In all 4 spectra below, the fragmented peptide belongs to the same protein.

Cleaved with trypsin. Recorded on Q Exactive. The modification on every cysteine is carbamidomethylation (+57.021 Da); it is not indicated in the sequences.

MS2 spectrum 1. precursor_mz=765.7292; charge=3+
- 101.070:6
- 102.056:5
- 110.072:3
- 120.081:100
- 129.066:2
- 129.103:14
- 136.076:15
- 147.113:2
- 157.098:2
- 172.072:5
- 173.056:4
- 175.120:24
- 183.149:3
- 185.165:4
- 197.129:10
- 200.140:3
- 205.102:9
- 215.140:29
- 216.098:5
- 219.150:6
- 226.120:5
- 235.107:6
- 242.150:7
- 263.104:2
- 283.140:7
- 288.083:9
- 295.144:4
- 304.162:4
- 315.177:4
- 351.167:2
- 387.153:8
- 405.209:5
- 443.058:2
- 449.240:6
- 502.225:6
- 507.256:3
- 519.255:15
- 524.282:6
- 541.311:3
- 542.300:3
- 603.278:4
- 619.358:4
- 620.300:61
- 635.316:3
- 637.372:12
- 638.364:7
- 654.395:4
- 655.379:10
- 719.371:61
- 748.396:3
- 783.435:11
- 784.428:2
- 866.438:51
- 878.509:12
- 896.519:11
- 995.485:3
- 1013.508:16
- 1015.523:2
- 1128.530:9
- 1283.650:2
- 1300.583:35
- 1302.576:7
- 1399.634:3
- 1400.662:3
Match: ELGNKIQIVGDDFFVTNTER
Confidence: confident
Ions assigned: y1 = 175.120, y2 = 304.162, y3 = 405.209, y4 = 519.255, y5 = 620.300, y6 = 719.371, y7 = 866.438, y8 = 1013.508, y8^2+ = 507.256, y9 = 1128.530, y11 = 1300.583, y12 = 1399.634, b5 = 542.300, b6 = 655.379, b7 = 783.435, b8 = 896.519, y4-NH3 = 502.225, y5-NH3 = 603.278, y8-H2O = 995.485, b5-H2O = 524.282, b6-H2O = 637.372, b8-H2O = 878.509, a1 = 102.056, a2 = 215.140, internal VG-CO = 129.103, internal VG = 157.098, internal GN = 172.072, internal GD = 173.056, internal TN = 216.098, internal DF-CO = 235.107, internal IQ = 242.150, internal DF = 263.104, internal GDD = 288.083, internal FF = 295.144, internal VGDD = 387.153, imm(Q) = 101.070, imm(F) = 120.081

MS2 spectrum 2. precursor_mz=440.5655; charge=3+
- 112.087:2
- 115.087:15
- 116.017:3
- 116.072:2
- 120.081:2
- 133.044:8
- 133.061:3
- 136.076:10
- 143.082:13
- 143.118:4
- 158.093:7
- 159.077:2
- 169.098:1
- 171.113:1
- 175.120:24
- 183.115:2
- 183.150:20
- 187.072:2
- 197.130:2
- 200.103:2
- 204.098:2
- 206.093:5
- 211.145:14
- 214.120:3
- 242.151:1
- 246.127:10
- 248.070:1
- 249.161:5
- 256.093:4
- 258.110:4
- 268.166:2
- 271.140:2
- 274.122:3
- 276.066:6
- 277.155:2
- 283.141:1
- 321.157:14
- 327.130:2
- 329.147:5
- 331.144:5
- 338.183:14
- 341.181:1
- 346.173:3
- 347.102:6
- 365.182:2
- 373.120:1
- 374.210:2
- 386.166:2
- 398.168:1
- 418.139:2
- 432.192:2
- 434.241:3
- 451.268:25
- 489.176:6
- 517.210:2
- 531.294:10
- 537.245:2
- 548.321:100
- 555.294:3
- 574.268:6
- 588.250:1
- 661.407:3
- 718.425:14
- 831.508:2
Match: AAADCIGIPLYR
Confidence: confident
Ions assigned: y1 = 175.120, y2 = 338.183, y3 = 451.268, y4 = 548.321, y5 = 661.407, y6 = 718.425, y7 = 831.508, b2 = 143.082, b3 = 214.120, b4 = 329.147, b5 = 489.176, y1-NH3 = 158.093, y2-NH3 = 321.157, y3-NH3 = 434.241, y4-NH3 = 531.294, a2 = 115.087, internal IG-CO = 143.118, internal AD-CO = 159.077, internal IG = 171.113, internal IP-CO = 183.150, internal AD = 187.072, internal IP = 211.145, internal CI-CO = 246.127, internal DC-CO = 248.070, internal LY-CO = 249.161, internal AAD = 258.110, internal GIP = 268.166, internal CI = 274.122, internal DC = 276.066, internal LY = 277.155, internal CIG = 331.144, internal ADC = 347.102, internal PLY = 374.210, internal AADC = 418.139, imm(R-NH3) = 112.087, imm(C(cam)) = 133.044, imm(Y) = 136.076

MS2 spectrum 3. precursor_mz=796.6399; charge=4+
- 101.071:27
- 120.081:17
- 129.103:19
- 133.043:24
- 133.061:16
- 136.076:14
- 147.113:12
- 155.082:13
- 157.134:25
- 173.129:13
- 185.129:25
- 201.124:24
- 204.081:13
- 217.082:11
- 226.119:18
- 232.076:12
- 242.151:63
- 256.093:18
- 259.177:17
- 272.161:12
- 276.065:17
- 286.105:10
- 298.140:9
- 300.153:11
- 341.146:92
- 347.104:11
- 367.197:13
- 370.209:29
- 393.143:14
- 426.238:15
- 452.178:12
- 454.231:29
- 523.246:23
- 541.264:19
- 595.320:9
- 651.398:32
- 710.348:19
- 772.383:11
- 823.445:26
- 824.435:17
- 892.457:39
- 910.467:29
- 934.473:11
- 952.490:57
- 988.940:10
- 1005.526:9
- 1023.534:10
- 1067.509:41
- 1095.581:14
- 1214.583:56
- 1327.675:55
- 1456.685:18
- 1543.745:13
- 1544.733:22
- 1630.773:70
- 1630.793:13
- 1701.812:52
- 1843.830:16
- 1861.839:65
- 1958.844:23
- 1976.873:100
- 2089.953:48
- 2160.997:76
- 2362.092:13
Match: AGLQPGADISIALDCASSELFDEGDRKGYK
Confidence: confident
Ions assigned: y1 = 147.113, y3 = 367.197, y5 = 651.398, y8 = 952.490, y9 = 1067.509, y10 = 1214.583, y11 = 1327.675, y13 = 1543.745, y13^2+ = 772.383, y14 = 1630.773, y15 = 1701.812, y16 = 1861.839, y17 = 1976.873, y17^2+ = 988.940, y18 = 2089.953, y19 = 2160.997, b3 = 242.151, b4 = 370.209, b7 = 595.320, b8 = 710.348, b9 = 823.445, b10 = 910.467, y1-H2O = 129.103, y8-H2O = 934.473, y16-H2O = 1843.830, y17-H2O = 1958.844, b10-H2O = 892.457, b11-H2O = 1005.526, a2 = 101.071, internal PG = 155.082, internal IA-CO = 157.134, internal IS-CO = 173.129, internal IA = 185.129, internal IS = 201.124, internal CA-CO = 204.081, internal SE = 217.082, internal QP = 226.119, internal CA = 232.076, internal SIA = 272.161, internal DC = 276.065, internal ADI = 300.153, internal PGAD = 341.146, internal DCA = 347.104, internal PGADI = 454.231, internal PGADIS = 541.264, imm(F) = 120.081, imm(C(cam)) = 133.043, imm(Y) = 136.076

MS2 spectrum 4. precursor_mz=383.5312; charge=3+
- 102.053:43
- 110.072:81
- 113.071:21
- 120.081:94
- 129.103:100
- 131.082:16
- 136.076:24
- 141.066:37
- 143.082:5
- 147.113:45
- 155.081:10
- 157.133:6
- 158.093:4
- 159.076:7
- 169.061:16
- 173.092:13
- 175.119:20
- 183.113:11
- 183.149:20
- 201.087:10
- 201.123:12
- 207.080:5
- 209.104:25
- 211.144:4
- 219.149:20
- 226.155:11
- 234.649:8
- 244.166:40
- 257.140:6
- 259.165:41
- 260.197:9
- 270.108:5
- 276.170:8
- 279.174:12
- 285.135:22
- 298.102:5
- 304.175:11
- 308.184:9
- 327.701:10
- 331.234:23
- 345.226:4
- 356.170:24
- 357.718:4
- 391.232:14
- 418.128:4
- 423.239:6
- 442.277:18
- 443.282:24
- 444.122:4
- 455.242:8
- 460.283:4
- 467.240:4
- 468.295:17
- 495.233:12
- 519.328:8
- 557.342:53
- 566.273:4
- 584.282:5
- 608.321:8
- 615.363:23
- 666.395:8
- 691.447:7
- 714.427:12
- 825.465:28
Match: M(ox)SAEVFHALK
Confidence: confident
Ions assigned: y1 = 147.113, y2 = 260.197, y3 = 331.234, y4 = 468.295, y4^2+ = 234.649, y5 = 615.363, y5^2+ = 308.184, y6 = 714.427, y6^2+ = 357.718, y1-H2O = 129.103, y7-H2O = 825.465, a2 = 207.080, internal FHA = 356.170, internal VFHA = 455.242, imm(H) = 110.072, imm(F) = 120.081

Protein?
Enolase (eno, A0AAE6M6D2, Treponema phagedenis).

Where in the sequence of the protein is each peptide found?
AAADCIGIPLYR (121-132), MSAEVFHALK (181-190), AGLQPGADISIALDCASSELFDEGDRKGYK (228-257), ELGNKIQIVGDDFFVTNTER (306-325).

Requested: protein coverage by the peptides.
The covered part amounts to 72 of 432 residues (17%).